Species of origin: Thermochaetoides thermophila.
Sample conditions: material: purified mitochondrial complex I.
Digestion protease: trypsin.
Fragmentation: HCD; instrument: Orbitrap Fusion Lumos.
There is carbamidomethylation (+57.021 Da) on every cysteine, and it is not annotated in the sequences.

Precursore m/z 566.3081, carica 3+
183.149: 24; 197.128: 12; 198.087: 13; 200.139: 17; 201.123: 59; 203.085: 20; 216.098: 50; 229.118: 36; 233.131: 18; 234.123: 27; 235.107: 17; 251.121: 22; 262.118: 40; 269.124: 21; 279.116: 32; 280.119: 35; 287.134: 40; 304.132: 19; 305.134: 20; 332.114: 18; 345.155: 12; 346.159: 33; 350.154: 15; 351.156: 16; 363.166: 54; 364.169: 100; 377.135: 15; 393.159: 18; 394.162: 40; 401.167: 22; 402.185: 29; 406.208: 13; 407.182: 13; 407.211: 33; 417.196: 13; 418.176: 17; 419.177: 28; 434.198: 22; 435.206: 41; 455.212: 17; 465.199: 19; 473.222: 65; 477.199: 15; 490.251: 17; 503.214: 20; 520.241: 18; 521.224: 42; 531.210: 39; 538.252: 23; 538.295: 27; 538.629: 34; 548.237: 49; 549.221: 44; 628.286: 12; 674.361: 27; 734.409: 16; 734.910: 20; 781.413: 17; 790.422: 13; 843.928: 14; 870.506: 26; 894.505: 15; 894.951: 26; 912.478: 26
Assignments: none made
Plausible peptides: not identified